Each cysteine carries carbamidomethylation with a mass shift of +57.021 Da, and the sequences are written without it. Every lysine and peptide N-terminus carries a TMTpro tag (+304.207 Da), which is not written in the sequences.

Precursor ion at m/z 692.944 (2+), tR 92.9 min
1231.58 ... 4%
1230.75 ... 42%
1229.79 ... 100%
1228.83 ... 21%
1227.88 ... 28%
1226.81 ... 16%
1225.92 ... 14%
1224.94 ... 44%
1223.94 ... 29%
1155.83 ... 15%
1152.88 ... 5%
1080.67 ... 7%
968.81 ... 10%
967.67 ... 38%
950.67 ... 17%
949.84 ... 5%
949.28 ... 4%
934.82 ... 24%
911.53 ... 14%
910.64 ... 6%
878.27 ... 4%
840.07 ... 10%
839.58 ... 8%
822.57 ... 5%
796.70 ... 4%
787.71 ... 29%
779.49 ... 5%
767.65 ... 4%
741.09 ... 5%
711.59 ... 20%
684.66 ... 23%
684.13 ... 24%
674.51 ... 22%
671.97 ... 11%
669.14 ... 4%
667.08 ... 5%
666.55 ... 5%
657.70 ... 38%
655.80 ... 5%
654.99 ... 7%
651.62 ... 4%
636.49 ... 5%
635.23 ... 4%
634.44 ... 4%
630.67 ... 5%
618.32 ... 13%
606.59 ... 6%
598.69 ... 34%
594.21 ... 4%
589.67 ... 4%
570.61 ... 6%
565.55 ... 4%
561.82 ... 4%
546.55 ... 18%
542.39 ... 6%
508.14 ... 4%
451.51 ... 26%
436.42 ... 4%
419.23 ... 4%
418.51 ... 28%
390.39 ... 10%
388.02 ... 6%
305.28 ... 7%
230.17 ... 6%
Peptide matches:
  LGAQFLK [0.90]
Mods: only the fixed ones
Formula: C53[13C]14H111N11[15N]4O15
Calculated monoisotopic mass: 1383.8735 Da
Intensity explained: 29%
Backbone bonds with an ion: 5 of 6
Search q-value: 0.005
Residues whose order the peaks leave open: F5-L6
Peak annotations:
1231.58 ... 4% none
1230.75 ... 42% none
1229.79 ... 100% none
1228.83 ... 21% none
1227.88 ... 28% none
1226.81 ... 16% none
1225.92 ... 14% none
1224.94 ... 44% none
1223.94 ... 29% none
1155.83 ... 15% none
1152.88 ... 5% none
1080.67 ... 7% none
968.81 ... 10% y6 isotope
967.67 ... 38% y6
950.67 ... 17% y6-NH3
949.84 ... 5% y6-H2O
949.28 ... 4% none
934.82 ... 24% b6
911.53 ... 14% none
910.64 ... 6% y5
878.27 ... 4% none
840.07 ... 10% none
839.58 ... 8% y4
822.57 ... 5% y4-NH3
796.70 ... 4% none
787.71 ... 29% none
779.49 ... 5% none
767.65 ... 4% none
741.09 ... 5% none
711.59 ... 20% y3
684.66 ... 23% none
684.13 ... 24% parent-H2O++
674.51 ... 22% b4
671.97 ... 11% none
669.14 ... 4% none
667.08 ... 5% none
666.55 ... 5% none
657.70 ... 38% none
655.80 ... 5% none
654.99 ... 7% none
651.62 ... 4% none
636.49 ... 5% none
635.23 ... 4% none
634.44 ... 4% none
630.67 ... 5% none
618.32 ... 13% none
606.59 ... 6% none
598.69 ... 34% none
594.21 ... 4% none
589.67 ... 4% none
570.61 ... 6% none
565.55 ... 4% none
561.82 ... 4% none
546.55 ... 18% b3
542.39 ... 6% none
508.14 ... 4% none
451.51 ... 26% y1
436.42 ... 4% none
419.23 ... 4% none
418.51 ... 28% b1
390.39 ... 10% a1
388.02 ... 6% none
305.28 ... 7% none
230.17 ... 6% none

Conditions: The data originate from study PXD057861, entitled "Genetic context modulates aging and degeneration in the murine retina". Sample origin: Mus musculus. The sample: material: retina; mixed conditions: nine mouse strains at 4, 12 and 18 months, both sexes, plus pooled carrier channel. Protein cleavage by trypsin. Fragment spectra were generated by CID and measured on Orbitrap Eclipse. Fragments were measured at unit resolution, so match them within 0.5 m/z.